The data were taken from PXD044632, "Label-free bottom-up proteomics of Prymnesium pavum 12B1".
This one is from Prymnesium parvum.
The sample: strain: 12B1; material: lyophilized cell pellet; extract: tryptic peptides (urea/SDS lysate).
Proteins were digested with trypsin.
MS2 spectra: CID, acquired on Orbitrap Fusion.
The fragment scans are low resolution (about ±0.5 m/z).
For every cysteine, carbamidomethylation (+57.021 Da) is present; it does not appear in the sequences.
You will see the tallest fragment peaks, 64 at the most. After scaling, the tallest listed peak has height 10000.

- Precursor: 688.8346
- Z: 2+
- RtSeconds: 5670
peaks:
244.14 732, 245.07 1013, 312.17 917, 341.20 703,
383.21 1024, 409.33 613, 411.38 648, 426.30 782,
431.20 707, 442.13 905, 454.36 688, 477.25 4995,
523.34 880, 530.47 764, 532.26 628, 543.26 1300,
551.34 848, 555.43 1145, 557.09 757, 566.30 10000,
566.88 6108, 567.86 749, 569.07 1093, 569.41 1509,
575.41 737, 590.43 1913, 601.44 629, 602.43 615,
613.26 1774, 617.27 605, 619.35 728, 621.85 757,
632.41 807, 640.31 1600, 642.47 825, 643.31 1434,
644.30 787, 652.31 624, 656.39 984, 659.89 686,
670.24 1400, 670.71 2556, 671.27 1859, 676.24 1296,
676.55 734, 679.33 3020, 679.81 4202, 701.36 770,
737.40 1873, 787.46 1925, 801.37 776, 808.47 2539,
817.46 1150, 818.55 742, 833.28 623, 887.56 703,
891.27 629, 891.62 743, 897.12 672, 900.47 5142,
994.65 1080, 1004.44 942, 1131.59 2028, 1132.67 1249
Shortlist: {"[Gln->pyro-Glu]-QLSAGEAFISQDK": "99%"}
Modifications: cyclisation to pyroglutamate on the N-terminus
Formula: C60H93N15O22
Calculated monoisotopic mass: 1375.6620 Da
Error: -5.3 ppm
Explained intensity: 33%
Bond coverage: 6 of 12
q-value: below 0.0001
Assigned peaks:
* 244.14 = y2-H2O
* 245.07 = y2-NH3
* 312.17 = b3
* 383.21 = b4
* 477.25 = y4
* 551.34 = b6-H2O
* 569.41 = b6
* 590.43 = y5
* 640.31 = b7
* 679.81 = precursor-H2O^2
* 737.40 = y6
* 787.46 = b8
* 808.47 = y7
* 900.47 = b9
* 994.65 = y9